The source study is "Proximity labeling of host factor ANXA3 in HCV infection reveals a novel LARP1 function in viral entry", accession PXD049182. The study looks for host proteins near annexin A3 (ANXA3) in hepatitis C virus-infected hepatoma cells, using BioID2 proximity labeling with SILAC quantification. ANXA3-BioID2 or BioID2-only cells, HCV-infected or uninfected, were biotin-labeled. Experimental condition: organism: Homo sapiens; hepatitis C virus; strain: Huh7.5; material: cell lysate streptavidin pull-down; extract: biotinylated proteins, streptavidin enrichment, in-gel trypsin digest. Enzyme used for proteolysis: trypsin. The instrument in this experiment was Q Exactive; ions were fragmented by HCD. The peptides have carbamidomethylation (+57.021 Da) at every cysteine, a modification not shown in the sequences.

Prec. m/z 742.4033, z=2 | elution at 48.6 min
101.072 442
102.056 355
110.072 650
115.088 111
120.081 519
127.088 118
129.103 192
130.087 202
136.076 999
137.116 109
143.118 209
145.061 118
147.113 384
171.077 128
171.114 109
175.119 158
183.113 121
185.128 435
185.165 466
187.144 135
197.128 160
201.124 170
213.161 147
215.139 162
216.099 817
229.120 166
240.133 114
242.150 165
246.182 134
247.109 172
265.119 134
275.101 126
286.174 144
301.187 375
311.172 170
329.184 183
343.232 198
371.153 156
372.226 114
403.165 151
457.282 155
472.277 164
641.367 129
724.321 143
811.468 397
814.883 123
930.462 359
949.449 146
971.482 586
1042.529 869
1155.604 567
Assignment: SGALLACGIVNSGVR[Label:13C(6)15N(4)]
Match probability: 0.99
Runners-up: none
Modified residues: a heavy SILAC label on R15; Calculated mass: 1482.7852 Da; Matched intensity: 35%; Backbone bonds with an ion: 8 of 14; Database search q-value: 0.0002; Protein: 26S proteasome non-ATPase regulatory subunit 2 (PSMD2, Q13200); Protein positions: 442-456; Precursor neutral mass: 1482.792 Da; Residues the ladder does not order: S1-G2, G8-I9, V10-V14
Ion assignments:
- y10, 1042.529
- b3, 216.099
- y9, 971.482
- y11, 1155.604
- y1, 185.128
- y8, 811.468
- a4, 301.187
- b4, 329.184
- b4-H2O, 311.172
- int. GAL, 242.150
- y6, 641.367
- b2, 145.061